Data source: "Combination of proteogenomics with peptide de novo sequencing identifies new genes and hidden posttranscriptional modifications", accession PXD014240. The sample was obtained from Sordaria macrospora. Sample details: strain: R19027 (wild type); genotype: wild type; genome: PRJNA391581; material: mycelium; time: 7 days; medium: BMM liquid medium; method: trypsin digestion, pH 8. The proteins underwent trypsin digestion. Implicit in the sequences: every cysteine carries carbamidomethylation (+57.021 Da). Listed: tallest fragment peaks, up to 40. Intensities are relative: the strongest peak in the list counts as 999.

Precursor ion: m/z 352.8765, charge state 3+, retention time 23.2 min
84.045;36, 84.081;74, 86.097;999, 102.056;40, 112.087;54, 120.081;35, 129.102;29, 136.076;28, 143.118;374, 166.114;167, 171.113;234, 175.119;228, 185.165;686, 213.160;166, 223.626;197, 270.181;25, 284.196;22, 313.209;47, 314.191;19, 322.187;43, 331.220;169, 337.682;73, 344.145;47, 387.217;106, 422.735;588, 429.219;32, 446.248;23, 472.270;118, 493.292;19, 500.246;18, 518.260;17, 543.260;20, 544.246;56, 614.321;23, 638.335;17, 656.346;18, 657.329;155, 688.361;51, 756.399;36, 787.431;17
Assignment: LVAVLDDRR
Confidence: confident, 99%
Modifications: none | Formula: C45H81N15O14 | Matched intensity: 92% | Cleavages seen: 7 of 8 | Source protein: Intracellular protein transport protein (SMACR_02371, A0A8S8ZQM3) | Residues: 160-168
Assignments:
y1 175.119
y2 331.220
y2(2+) 166.114
y3 446.248
y3(2+) 223.626
y5(2+) 337.682
y6(2+) 387.217
y7(2+) 422.735
y8(2+) 472.270
b2 213.160
b3 284.196
y2-H2O 313.209
y2-NH3 314.191
y3-NH3 429.219
y4-H2O 543.260
y4-NH3 544.246
y5-H2O 656.346
y5-NH3 657.329
y6-NH3 756.399
a2 185.165
int. VA-CO 143.118
int. VA 171.113
int. VAV 270.181
int. LDD 344.145
int. LDDR 500.246
imm. L/I 86.097
imm. R-NH3 112.087